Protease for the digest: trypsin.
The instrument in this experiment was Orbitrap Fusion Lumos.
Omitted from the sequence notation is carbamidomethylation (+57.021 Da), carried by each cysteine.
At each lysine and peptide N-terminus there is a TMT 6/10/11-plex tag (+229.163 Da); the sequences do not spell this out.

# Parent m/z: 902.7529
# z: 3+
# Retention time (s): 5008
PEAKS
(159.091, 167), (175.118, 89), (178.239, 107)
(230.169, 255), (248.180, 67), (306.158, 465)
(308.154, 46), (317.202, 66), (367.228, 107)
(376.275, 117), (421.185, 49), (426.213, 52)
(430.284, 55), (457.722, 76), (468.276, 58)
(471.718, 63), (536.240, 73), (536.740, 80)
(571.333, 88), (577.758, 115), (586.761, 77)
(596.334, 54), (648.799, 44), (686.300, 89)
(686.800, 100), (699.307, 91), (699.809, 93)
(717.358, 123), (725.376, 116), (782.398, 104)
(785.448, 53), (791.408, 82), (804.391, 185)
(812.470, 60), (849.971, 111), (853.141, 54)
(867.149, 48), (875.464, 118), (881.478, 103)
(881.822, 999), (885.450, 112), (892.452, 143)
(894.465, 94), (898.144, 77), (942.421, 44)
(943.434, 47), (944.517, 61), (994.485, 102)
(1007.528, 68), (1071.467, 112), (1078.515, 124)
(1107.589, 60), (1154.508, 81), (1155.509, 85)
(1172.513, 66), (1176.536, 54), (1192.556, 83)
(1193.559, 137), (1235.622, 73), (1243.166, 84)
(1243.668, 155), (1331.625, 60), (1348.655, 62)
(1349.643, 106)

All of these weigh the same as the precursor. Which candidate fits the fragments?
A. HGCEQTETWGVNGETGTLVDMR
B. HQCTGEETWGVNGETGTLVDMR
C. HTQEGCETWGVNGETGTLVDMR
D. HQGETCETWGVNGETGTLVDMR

C. Totals of matched b and y ions: 15 for A, 15 for B, 19 for C and 16 for D.

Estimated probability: 0.99
Fragment annotation:
159.091	Imm-W
175.118	y1
230.169	cleaved tag
306.158	y2
367.228	b1
421.185	y3
468.276	b2
471.718	b6^2
536.240	b7^2
536.740	b7^2 iso1
577.758	b8-H2O^2
586.761	b8^2
596.334	b3
699.307	b10-H2O^2
699.809	b10-H2O^2 iso1
717.358	y6-NH3
725.376	b4
782.398	b5
791.408	y7
892.452	y8
942.421	b6
1071.467	b7
1078.515	y10
1154.508	b8-H2O
1155.509	b8-H2O iso1
1172.513	b8
1192.556	y11
1331.625	y13-NH3
1348.655	y13